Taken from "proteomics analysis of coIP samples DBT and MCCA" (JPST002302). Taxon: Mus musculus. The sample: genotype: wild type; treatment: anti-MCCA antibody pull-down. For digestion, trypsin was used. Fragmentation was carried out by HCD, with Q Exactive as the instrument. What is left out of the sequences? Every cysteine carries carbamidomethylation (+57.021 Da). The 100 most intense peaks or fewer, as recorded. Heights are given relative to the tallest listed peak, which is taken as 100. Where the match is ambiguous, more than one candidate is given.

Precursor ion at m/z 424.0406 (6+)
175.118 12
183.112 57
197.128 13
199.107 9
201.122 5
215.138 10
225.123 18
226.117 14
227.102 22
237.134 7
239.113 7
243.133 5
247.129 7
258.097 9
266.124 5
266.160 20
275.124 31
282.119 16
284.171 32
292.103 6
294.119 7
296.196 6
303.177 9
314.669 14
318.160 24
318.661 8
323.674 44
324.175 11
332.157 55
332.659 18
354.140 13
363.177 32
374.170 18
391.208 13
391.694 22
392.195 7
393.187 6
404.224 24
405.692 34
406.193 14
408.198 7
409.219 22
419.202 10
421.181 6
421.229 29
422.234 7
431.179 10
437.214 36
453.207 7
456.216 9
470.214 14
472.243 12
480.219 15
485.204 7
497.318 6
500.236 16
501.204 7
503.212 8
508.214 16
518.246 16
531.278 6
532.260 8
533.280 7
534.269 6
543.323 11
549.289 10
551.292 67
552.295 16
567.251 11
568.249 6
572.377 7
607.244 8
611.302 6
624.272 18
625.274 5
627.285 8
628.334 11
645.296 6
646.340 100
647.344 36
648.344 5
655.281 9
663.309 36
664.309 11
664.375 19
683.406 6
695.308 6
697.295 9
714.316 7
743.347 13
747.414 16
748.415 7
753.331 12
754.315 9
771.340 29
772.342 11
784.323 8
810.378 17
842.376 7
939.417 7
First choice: [Acetyl]-LSGHPEFEAGNVHTDFIPQHHK
ID confidence: possible
Observed mass: 2538.200 Da
Explained peaks:
ion	m/z
a2	215.138
b2-H2O	225.123
b2	243.133
y2-H2O	266.160
internal SGH	282.119
y2	284.171
y5(2+)	323.674
y5(2+) iso1	324.175
b6(2+)	332.157
b6(2+) iso1	332.659
internal HTD	354.140
internal PQH	363.177
internal PEF	374.170
b7(2+)	405.692
b7(2+) iso1	406.193
internal GNVH	408.198
a4	409.219
b4-H2O	419.202
internal GHPE	421.181
y3	421.229
y3 iso1	422.234
b4	437.214
internal VHTD	453.207
b8(2+)	470.214
internal PQHH	500.236
internal PEFE	503.212
y4-H2O	531.278
y4-NH3	532.260
b5	534.269
y4	549.289
b6-H2O	645.296
y5	646.340
y5 iso1	647.344
y5 iso2	648.344
b6	663.309
b6 iso1	664.309
b7	810.378
b8	939.417